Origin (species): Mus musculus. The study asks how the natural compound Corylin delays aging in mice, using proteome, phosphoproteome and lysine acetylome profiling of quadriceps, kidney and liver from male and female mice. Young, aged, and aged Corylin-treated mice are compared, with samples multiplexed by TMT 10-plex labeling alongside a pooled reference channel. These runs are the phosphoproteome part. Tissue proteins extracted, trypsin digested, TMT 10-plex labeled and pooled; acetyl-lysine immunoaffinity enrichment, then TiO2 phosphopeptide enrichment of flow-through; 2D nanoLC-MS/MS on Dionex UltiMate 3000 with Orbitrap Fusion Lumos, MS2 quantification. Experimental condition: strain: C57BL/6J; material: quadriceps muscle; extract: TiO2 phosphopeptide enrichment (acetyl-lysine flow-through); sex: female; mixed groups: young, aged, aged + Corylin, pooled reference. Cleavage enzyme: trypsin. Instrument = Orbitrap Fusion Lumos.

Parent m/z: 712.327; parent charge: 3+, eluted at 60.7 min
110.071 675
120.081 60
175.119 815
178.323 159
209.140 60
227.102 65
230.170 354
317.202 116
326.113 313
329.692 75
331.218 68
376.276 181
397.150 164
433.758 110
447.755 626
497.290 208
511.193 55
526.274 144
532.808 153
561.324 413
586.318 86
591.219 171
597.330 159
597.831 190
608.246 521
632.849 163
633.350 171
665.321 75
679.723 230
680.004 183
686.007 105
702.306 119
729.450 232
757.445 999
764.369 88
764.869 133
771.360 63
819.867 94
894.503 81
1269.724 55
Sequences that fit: {"(tmt)-SPFPVHVAEAC(mmts)NPNAC(triox)R": "90%"}
Modifications: a TMT 6/10/11-plex tag on the N-terminus, methylthio (MMTS) blocking on C11 and trioxidation on C16
Intensity explained: 79%
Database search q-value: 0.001
Residues whose order the peaks leave open: P2-F3, P4-V5, C11-N12
Annotated peaks:
110.071 675 H immonium
120.081 60 F immonium
175.119 815 y1
178.323 159 unassigned
209.140 60 unassigned
227.102 65 unassigned
230.170 354 cleaved tag
317.202 116 b1
326.113 313 y2
329.692 75 unassigned
331.218 68 unassigned
376.276 181 unassigned
397.150 164 y3
433.758 110 unassigned
447.755 626 b6(2+)
497.290 208 b7(2+)
511.193 55 y4
526.274 144 unassigned
532.808 153 b8(2+)
561.324 413 b3
586.318 86 unassigned
591.219 171 y5-NH3
597.330 159 b9(2+)
597.831 190 b9(2+) isotope
608.246 521 y5
632.849 163 b10(2+)
633.350 171 b10(2+) isotope
665.321 75 unassigned
679.723 230 unassigned
680.004 183 unassigned
686.007 105 unassigned
702.306 119 unassigned
729.450 232 a5
757.445 999 b5
764.369 88 b12(2+)
764.869 133 b12(2+) isotope
771.360 63 unassigned
819.867 94 unassigned
894.503 81 b6
1269.724 55 unassigned